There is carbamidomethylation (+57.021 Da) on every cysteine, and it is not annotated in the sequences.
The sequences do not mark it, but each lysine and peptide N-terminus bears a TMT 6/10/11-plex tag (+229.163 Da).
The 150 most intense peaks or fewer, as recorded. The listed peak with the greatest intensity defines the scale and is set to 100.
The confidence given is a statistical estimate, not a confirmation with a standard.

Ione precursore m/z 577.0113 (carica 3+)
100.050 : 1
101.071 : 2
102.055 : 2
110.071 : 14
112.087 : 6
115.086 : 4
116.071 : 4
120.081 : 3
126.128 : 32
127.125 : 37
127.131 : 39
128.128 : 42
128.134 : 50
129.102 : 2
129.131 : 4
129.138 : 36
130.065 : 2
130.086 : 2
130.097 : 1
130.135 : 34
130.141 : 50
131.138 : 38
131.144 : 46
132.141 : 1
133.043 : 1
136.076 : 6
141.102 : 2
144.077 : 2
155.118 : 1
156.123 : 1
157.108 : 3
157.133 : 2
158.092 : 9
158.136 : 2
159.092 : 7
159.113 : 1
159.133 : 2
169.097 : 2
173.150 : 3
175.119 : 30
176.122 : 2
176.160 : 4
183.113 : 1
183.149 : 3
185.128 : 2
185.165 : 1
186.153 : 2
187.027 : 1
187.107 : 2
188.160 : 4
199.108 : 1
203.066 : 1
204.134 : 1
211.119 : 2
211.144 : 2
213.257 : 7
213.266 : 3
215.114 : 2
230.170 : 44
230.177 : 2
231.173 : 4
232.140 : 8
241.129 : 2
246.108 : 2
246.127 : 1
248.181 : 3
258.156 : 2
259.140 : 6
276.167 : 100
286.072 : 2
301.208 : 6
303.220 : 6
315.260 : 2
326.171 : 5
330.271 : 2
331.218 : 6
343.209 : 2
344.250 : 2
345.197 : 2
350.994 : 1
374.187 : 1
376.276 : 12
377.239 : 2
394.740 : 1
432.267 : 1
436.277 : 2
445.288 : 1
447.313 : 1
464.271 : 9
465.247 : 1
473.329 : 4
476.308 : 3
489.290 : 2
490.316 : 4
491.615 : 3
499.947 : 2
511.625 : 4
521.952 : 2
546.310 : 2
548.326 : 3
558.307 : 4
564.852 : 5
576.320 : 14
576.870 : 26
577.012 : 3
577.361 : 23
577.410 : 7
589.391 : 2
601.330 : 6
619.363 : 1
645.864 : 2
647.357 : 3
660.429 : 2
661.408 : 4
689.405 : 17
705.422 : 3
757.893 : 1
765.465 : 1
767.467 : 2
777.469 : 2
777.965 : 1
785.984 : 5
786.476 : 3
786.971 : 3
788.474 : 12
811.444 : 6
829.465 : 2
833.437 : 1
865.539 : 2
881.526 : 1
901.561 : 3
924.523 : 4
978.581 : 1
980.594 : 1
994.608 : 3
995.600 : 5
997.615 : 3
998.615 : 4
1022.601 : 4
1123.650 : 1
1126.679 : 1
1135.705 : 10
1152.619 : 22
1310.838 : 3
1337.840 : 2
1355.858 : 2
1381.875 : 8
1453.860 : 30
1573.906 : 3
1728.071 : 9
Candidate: TTGSIVIARPLDTR [99%]
Calculated mass: 1728.0097 Da
Precursor error: +1.4 ppm
Measured neutral mass: 1728.012 Da
Stretches of unproven order: S4-I5, A8-R9, P10-D12
What each peak is: y1 +R (175.119), y2 +T (276.167), y5 +PLD (601.330), b1 +T (331.218), b2 +T (432.267), b3 +G (489.290), b5 +SI (689.405), b6 +V (788.474), b7 +I (901.561), b9^2 +AR (564.852), b12 +PLD (1453.860), y1-H2O (157.108), y1-NH3 (158.092), y2-H2O (258.156), y2-NH3 (259.140), y7-NH3 (811.444), y8-NH3 (924.523), y9-H2O (1022.601), y10-H2O (1135.705), b4-H2O (558.307), b11-NH3^2 (661.408), a1 (303.220), parent^3 (577.012), internal IA-CO (157.133), internal PL-CO (183.149), internal IA (185.128), internal PL (211.144), internal TGS (246.108), internal PLD (326.171), Imm-R-NH3 (112.087), intact tag (230.170), tag reporter (126.128), tag reporter (127.125), tag reporter (127.131), tag reporter (128.128), tag reporter (128.134), tag reporter (129.131), tag reporter (129.138), tag reporter (130.135), tag reporter (130.141), tag reporter (131.138), tag reporter (131.144), tag reporter+i (132.141), y1+i (176.122), intact tag+i (231.173)

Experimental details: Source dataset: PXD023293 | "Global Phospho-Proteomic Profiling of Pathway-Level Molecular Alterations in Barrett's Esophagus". The sample was taken from Homo sapiens. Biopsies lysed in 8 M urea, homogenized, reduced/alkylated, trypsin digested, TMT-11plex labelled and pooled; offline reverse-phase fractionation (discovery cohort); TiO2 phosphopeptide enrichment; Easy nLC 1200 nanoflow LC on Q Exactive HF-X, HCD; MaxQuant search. Experimental condition: material: esophageal biopsy; multiplexed: Barrett's esophagus, paired adjacent normal and non-Barrett's control biopsies. Digestion: trypsin. Mass spectrometer: Q Exactive HF-X. Processing: isotope clusters collapsed and converted to charge 1; other peaks left as measured.